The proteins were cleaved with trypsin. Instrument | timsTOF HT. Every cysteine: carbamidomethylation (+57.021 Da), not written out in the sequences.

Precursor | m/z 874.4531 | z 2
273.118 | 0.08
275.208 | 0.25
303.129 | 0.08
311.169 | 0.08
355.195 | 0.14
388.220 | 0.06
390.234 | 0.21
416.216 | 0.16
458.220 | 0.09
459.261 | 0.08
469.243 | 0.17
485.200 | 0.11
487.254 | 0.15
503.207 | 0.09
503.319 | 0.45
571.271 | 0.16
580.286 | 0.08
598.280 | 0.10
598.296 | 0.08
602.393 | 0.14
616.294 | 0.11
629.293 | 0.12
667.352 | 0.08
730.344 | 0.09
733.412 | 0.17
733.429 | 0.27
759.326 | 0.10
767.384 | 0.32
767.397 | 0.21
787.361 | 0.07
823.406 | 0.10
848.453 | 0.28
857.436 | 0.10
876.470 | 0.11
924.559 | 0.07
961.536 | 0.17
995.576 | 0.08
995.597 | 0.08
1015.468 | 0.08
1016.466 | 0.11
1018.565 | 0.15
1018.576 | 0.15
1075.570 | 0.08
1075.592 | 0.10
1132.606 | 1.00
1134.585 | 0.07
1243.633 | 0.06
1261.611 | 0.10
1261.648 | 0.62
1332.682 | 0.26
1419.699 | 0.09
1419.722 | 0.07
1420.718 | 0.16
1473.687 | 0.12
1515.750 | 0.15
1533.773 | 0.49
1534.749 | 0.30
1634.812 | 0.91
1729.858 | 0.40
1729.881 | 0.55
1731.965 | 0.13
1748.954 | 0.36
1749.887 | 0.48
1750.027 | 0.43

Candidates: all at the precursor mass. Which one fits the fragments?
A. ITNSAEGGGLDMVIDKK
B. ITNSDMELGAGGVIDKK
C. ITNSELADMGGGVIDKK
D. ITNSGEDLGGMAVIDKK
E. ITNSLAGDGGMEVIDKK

A
The b and y ions that match come to 23 for A, 11 for B, 11 for C, 11 for D and 11 for E.

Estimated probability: 99%
Fragment matches:
internal NSA: 273.12
y2: 275.21
internal TNS: 303.13
b3-H2O: 311.17
a4: 388.22
y3: 390.23
b4: 416.22
a5: 459.26
b5-H2O: 469.24
b5: 487.25
y4: 503.32
b6-H2O: 598.28
y5: 602.39
b6: 616.29
b8: 730.34
y6: 733.43
y15++: 767.38
b9: 787.36
y7: 848.45
y8: 961.54
b11: 1015.47
y9: 1018.57
y10: 1075.59
y11: 1132.61
y12-H2O: 1243.63
y12: 1261.65
y13: 1332.68
y14: 1419.72
b15: 1473.69
y15-H2O: 1515.75
y15: 1533.77
y16: 1634.81